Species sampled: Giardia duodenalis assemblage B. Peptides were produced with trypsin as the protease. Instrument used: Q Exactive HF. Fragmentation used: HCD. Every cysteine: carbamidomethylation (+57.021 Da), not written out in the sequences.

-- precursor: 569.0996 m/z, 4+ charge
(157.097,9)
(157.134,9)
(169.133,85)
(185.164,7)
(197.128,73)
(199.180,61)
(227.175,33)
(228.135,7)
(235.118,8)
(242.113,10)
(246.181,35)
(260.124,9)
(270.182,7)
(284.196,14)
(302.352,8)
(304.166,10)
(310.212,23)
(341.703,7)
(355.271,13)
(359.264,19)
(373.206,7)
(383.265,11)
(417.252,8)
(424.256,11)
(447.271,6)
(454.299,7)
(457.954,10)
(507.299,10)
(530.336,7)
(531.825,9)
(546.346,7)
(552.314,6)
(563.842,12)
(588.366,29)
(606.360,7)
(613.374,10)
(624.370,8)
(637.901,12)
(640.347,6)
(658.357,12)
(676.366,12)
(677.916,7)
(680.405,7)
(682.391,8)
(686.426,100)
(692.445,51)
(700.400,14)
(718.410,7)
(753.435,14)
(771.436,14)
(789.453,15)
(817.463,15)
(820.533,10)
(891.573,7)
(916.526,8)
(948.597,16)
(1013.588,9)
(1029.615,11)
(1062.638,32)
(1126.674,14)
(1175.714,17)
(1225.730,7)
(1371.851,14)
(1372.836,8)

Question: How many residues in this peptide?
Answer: Its length is 22 residues.

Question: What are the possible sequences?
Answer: {"LLGVFSTAIPVLNGAKPHVIVK": "almost certain"}

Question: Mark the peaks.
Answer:
y_2: 246.181
y_3: 359.264
y_6: 692.445
y_7: 820.533
y_8: 891.573
y_9: 948.597
y_10: 1062.638
y_10^2: 531.825
y_11: 1175.714
y_11^2: 588.366
y_12^2: 637.901
y_13: 1371.851
y_13^2: 686.426
y_13^3: 457.954
b_2: 227.175
b_3: 284.196
b_4: 383.265
b_5: 530.336
b_7: 718.410
b_8: 789.453
y_13-17^2: 677.916
b_7-18: 700.400
b_8-18: 771.436
a_2: 199.180
a_4: 355.271
internal GV: 157.097
internal PV-28: 169.133
internal PV: 197.128
internal LN: 228.135
internal PH: 235.118
internal STA-18: 242.113
internal STA: 260.124
internal LGV: 270.182
internal GVF: 304.166
internal IPV: 310.212
internal STAI: 373.206
internal PVLN: 424.256
internal PHVI: 447.271
internal PVLNGA: 552.314